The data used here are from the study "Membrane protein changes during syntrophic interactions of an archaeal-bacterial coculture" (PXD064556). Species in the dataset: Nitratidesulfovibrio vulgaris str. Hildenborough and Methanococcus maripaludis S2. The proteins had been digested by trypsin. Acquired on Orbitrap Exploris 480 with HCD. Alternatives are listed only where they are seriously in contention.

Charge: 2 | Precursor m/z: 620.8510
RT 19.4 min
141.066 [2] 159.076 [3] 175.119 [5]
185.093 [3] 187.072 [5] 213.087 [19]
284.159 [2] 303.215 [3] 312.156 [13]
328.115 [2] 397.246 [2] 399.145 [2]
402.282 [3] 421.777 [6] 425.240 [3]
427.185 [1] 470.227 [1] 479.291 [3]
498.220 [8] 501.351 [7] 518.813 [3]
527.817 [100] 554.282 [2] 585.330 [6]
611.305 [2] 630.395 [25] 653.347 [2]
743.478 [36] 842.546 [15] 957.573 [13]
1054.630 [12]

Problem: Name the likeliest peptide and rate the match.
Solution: ADPDVIEVVKR
How sure: very high, 99%
Other candidates: nothing close

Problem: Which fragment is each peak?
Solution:
mz,ion
159.076,a2
175.119,y1
185.093,internal DP-CO
187.072,b2
213.087,internal DP
303.215,y2
312.156,internal PDV
328.115,internal DPD
402.282,y3
421.777,y7^2
425.240,internal PDVI
427.185,internal DPDV
470.227,a5
479.291,y8^2
498.220,b5
501.351,y4
518.813,y9-H2O^2
527.817,y9^2
554.282,internal PDVIE
585.330,y10^2
611.305,b6
630.395,y5
653.347,internal PDVIEV
743.478,y6
842.546,y7
957.573,y8
1054.630,y9